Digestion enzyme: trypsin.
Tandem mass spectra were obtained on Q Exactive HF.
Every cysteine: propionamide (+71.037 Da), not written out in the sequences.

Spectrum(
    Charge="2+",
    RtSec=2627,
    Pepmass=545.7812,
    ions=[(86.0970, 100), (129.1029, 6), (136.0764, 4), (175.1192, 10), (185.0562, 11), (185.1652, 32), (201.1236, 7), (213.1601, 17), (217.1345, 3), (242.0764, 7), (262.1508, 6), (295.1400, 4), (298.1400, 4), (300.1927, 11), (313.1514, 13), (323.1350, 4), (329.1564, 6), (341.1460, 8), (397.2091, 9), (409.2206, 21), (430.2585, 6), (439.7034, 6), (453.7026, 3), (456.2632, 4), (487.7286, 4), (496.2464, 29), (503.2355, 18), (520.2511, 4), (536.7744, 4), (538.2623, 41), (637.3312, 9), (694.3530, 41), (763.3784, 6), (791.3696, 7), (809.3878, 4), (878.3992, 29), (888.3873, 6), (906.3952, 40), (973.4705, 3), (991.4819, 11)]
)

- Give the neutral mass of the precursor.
  Neutral mass = 2 × (m/z − 1.00728) = 1089.548 Da.

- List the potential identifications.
  VLSN[Ammonia-loss]GVEFSR, fairly confident

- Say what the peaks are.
  Imm-L/I at 86.0970; y_1 at 175.1192; internal SN[Ammonia-loss] at 185.0562; a_2 at 185.1652; internal LS at 201.1236; b_2 at 213.1601; internal SN[Ammonia-loss]G at 242.0764; y_2 at 262.1508; internal LSN[Ammonia-loss] at 298.1400; b_3 at 300.1927; internal SN[Ammonia-loss]GV at 341.1460; b_4 at 397.2091; y_3 at 409.2206; y_8++ at 439.7034; y_9-NH3++ at 487.7286; y_9++ at 496.2464; y_4-H2O at 520.2511; prec-H2O++ at 536.7744; y_4 at 538.2623; y_5 at 637.3312; y_6 at 694.3530; y_7 at 791.3696; y_8 at 878.3992; y_9-H2O at 973.4705; y_9 at 991.4819

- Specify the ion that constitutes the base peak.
  m/z 86.0970 is identified as Imm-L/I, representing the immonium ion of leucine or isoleucine.